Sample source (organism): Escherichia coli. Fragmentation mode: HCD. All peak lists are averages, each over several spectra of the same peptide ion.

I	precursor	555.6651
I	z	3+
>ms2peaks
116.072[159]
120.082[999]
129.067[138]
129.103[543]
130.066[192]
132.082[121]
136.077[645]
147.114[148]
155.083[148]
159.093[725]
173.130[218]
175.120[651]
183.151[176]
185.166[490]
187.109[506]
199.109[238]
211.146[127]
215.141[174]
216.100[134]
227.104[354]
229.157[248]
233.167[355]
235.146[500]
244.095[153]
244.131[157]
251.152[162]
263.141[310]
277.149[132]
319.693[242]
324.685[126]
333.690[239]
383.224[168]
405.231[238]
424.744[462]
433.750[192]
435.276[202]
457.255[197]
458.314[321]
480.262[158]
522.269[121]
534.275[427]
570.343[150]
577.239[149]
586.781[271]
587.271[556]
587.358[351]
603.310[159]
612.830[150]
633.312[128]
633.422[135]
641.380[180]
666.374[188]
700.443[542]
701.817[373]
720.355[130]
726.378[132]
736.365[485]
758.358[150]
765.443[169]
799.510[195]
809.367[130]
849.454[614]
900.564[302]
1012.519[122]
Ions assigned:
  175.120 y1
  277.149 b5^2
  324.685 b6-18^2
  333.690 b6^2
  383.224 b7^2
  424.744 b8-18^2
  433.750 b8^2
  458.314 y4
  587.358 y5
  666.374 b6
  700.443 y6
  765.443 b7
  799.510 y7
  849.454 b8-17
  900.564 y8
Ranked matches:
* GTRHTLVTVLEGLLR | secure, 99%
PTMs: none
Molecular formula: C73H129N23O21
Theoretical neutral mass: 1663.9733 Da
Intensity explained: 26%
Taxon: Escherichia coli